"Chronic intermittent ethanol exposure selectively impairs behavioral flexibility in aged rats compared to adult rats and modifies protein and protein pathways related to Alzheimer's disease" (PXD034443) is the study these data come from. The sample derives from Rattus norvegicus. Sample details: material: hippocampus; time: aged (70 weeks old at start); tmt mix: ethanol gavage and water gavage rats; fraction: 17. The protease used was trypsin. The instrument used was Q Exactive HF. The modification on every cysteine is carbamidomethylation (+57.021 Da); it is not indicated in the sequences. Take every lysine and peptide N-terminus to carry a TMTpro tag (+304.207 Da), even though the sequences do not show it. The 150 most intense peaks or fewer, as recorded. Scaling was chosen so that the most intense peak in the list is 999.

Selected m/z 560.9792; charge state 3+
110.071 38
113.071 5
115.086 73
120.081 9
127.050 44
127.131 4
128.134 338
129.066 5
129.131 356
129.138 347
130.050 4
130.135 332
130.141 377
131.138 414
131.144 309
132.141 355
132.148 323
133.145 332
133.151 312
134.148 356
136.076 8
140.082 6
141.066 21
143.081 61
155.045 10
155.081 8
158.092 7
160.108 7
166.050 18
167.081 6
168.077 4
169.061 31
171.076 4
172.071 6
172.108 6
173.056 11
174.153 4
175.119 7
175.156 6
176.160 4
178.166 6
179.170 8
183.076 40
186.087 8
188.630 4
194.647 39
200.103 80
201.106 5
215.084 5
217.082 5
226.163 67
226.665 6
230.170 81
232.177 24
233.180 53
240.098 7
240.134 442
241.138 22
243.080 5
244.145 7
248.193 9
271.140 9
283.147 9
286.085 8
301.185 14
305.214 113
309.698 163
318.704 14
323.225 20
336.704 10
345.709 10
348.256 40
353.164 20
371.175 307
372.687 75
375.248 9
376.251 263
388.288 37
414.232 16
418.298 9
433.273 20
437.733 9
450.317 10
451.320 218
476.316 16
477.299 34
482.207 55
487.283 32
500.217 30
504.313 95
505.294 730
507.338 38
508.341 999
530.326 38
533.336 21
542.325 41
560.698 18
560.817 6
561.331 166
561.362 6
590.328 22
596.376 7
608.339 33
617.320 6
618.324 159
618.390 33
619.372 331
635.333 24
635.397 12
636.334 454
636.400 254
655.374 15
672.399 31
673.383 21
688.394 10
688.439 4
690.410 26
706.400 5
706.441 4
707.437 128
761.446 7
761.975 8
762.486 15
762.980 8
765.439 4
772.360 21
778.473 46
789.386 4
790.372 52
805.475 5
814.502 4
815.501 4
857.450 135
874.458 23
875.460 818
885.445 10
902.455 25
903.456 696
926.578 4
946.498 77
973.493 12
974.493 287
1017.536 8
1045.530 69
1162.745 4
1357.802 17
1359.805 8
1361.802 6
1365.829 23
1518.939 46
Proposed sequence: AEMN(-nh3)GLAAQGK
Certainty: 75%
Other candidates: n/a
Precursor neutral mass: 1679.916 Da
Ion assignments:
y2 508.341
a6 875.460
b2 505.294
b6 903.456
b3 636.334
reporter ion 131.138
reporter ion 130.141
reporter ion 129.131
reporter ion 134.148
reporter ion 132.141
reporter ion 129.138
reporter ion 128.134
reporter ion 130.135
reporter ion 133.145
y3-NH3 619.372
reporter ion 132.148
reporter ion 133.151
reporter ion 131.144
b7 974.493
b1 376.251
y3 636.400
y1 451.320
b3-H2O 618.324
y4 707.437
tag ion 305.214
AQ internal 200.103
a7 946.498
AA-CO internal 115.086
b8 1045.530
y1^2+ 226.163
AA internal 143.081
b5 790.372
y5 778.473
N(-nh3)G-CO internal 127.050
a1 348.256
a2 477.299
y3-H2O 618.390
a3 608.339
b2-H2O 487.283
y4-NH3 690.410
b5-H2O 772.360
y3^2+ 318.704
y4-NH3^2+ 345.709
b6-H2O 885.445
N(-nh3)G internal 155.045
AAQ internal 271.140
MN(-nh3)G internal 286.085
a8 1017.536
QG internal 186.087
QG-CO internal 158.092
y5-NH3 761.446
AQ-CO internal 172.108
y1^2+ M+1 226.665
AQ internal M+1 201.106
reporter ion 127.131